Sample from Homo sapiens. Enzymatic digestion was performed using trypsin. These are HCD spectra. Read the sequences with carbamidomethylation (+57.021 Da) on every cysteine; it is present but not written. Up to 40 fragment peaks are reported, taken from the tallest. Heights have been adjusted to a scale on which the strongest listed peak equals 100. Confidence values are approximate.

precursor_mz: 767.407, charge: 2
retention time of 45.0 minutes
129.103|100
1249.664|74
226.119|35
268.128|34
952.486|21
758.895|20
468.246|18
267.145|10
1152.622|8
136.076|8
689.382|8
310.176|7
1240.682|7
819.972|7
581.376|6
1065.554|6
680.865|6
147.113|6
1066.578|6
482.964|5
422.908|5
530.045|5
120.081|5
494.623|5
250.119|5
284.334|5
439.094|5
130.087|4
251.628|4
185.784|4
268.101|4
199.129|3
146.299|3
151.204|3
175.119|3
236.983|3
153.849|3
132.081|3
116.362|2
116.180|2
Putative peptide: [Acetyl]-NKPSLGWLQSAYK [0.99]
Mods: acetylation on the N-terminus; Monoisotopic mass: 1532.7987 Da; Explained intensity: 71%; Bond coverage: 8 of 12; From protein: Rho GTPase-activating protein 8 (ARHGAP8, P85298); Observed mass: 1532.799 Da
Ion assignments:
129.103|100 [y1-18]
1249.664|74 [y11]
226.119|35 [?]
268.128|34 [b2-17]
952.486|21 [y8]
758.895|20 [prec-17^2+]
468.246|18 [y4]
267.145|10 [b2-18]
1152.622|8 [y10]
136.076|8 [immonium Y]
689.382|8 [y12^2+]
310.176|7 [y2]
1240.682|7 [?]
819.972|7 [?]
581.376|6 [?]
1065.554|6 [y9]
680.865|6 [y12-17^2+]
147.113|6 [y1]
1066.578|6 [b9]
482.964|5 [?]
422.908|5 [?]
530.045|5 [?]
120.081|5 [?]
494.623|5 [?]
250.119|5 [?]
284.334|5 [?]
439.094|5 [?]
130.087|4 [y1-17]
251.628|4 [?]
185.784|4 [?]
268.101|4 [?]
199.129|3 [?]
146.299|3 [?]
151.204|3 [?]
175.119|3 [?]
236.983|3 [?]
153.849|3 [?]
132.081|3 [?]
116.362|2 [?]
116.180|2 [?]